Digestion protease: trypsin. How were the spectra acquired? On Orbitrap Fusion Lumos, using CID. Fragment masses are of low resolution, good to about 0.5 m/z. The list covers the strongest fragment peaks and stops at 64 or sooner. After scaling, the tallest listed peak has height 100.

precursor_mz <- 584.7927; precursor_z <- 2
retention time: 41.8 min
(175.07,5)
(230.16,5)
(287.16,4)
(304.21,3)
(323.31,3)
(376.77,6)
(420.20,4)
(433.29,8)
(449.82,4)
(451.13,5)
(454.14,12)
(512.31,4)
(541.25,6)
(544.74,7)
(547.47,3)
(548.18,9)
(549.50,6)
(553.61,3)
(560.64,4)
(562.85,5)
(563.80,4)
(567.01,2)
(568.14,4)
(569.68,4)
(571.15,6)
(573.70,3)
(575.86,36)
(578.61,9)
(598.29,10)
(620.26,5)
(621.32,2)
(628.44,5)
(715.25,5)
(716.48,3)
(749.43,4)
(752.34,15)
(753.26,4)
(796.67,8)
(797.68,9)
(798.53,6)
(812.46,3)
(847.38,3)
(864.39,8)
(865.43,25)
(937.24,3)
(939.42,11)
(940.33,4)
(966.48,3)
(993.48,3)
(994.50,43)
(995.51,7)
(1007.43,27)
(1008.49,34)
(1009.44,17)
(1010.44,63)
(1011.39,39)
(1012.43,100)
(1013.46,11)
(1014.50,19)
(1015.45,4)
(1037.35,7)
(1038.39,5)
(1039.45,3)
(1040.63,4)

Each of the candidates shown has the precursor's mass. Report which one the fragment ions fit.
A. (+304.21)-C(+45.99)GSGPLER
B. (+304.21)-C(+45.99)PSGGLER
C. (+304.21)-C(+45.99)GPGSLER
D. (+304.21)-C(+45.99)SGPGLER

Answer D: (+304.21)-C(+45.99)SGPGLER.

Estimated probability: 0.99
Identified fragments: 175.07 y1, 304.21 y2, 628.44 y6, 454.14 b1, 541.25 b2, 598.29 b3, 752.34 b5, 865.43 b6, 994.50 b7, 287.16 y2-NH3, 847.38 b6-H2O, 966.48 a7, 575.86 parent-H2O++, 753.26 b5 13C, 995.51 b7 13C